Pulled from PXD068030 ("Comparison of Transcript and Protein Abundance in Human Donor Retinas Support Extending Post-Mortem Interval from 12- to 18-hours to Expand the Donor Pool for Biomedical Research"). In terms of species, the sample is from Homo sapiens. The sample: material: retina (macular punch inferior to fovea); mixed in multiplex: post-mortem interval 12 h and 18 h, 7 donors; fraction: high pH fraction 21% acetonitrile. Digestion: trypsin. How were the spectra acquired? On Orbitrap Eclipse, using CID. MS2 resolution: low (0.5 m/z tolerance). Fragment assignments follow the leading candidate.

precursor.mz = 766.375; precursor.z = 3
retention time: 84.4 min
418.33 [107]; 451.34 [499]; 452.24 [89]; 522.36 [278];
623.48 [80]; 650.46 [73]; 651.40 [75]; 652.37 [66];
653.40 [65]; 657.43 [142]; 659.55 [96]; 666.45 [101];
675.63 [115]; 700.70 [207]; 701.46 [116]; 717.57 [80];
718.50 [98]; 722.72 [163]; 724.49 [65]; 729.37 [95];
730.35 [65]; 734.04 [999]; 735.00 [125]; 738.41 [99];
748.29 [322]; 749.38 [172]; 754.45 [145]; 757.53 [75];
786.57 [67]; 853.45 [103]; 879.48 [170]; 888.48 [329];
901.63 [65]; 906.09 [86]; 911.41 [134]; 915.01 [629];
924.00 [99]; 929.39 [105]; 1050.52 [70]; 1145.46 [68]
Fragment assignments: 451.34 [y1]; 522.36 [y2]; 623.48 [y3]; 738.41 [y4]; 853.45 [y5]; 729.37 [b4]; 929.39 [b6]; 1145.46 [b8]; 666.45 [b9^2]; 722.72 [b10^2]; 888.48 [b13^2]; 924.00 [b14^2]; 911.41 [b6-H2O]; 657.43 [b9-H2O^2]; 879.48 [b13-H2O^2]; 915.01 [b14-H2O^2]; 452.24 [y1 13C]
Candidates:
1. (+304.21)-SAC(+47.98)DTVDTWLDDTAK(+304.21)	85%
2. other	15%
Calculated monoisotopic mass: 2296.1026 Da | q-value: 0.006 | Source protein: Cytoplasmic dynein 1 heavy chain 1 (DYNC1H1, Q14204) | Protein positions: 4214-4228 | Protein's organism: Homo sapiens | Measured neutral mass: 2296.103 Da